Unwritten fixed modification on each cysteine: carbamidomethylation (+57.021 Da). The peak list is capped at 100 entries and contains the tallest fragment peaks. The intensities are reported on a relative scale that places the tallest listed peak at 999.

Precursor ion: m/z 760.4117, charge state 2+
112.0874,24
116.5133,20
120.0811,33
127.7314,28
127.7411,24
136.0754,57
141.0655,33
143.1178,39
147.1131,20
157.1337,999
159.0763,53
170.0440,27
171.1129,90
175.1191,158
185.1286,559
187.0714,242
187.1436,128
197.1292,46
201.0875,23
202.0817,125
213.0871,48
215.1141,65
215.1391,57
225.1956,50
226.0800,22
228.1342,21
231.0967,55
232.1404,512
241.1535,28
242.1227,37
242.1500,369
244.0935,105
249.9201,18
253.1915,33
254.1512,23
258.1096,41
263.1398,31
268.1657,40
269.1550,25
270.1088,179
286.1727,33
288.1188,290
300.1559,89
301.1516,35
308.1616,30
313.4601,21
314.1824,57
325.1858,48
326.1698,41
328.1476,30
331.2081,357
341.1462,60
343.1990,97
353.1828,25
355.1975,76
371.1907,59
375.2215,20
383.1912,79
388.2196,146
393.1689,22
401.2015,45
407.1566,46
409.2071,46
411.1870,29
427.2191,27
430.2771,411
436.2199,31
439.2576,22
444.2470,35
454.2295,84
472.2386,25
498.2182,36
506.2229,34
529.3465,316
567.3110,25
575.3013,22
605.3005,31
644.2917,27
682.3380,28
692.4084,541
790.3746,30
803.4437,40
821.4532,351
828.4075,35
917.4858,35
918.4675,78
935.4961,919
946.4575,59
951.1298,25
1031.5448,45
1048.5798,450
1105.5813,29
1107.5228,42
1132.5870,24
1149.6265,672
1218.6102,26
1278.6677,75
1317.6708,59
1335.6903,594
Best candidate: ALGETLNEYVVVGR
Confidence: high
Other candidates: none
Calculated mass: 1518.8042 Da
Explained intensity: 85%
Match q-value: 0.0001
Observed mass: 1518.809 Da
Order taken from the database: A1-L2
What each peak is: 157.1337 -> a2, 935.4961 -> y8, 1149.6265 -> y10, 1335.6903 -> y12, 185.1286 -> b2, 692.4084 -> y6, 232.1404 -> y2, 1048.5798 -> y9, 430.2771 -> y4, 242.1500 -> b3, 331.2081 -> y3, 821.4532 -> y7, 529.3465 -> y5, 288.1188 -> int GET, 187.0714 -> int GE, 270.1088 -> int GET-H2O, 175.1191 -> y1, 187.1436 -> int TL-CO, 244.0935 -> int NE, 343.1990 -> a4, 171.1129 -> int LG, 300.1559 -> int LGE, 454.2295 -> b5-H2O, 918.4675 -> y8-NH3, 1278.6677 -> y11, 215.1141 -> y2-NH3, 371.1907 -> b4, 1317.6708 -> y12-H2O, 215.1391 -> int TL, 136.0754 -> Y immonium, 314.1824 -> y3-NH3, 231.0967 -> int ET, 159.0763 -> int GE-CO, 213.0871 -> int ET-H2O, 197.1292 -> int TL-H2O, 407.1566 -> int NEY, 1031.5448 -> y9-NH3, 401.2015 -> int LGET, 803.4437 -> y7-H2O, 143.1178 -> int LG-CO, 444.2470 -> a5, 828.4075 -> b8, 917.4858 -> y8-H2O, 506.2229 -> int NEYV, 263.1398 -> int YV, 682.3380 -> b7-NH3, 353.1828 -> b4-H2O, 472.2386 -> b5, 567.3110 -> b6-H2O, 112.0874 -> R-NH3 immonium, 226.0800 -> int NE-H2O, 228.1342 -> int LN

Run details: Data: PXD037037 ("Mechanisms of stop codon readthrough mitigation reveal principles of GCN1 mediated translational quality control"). Organisms in this study: Caenorhabditis elegans and Homo sapiens. The protease used was trypsin. Fragmentation was carried out by HCD, with Q Exactive HF as the instrument.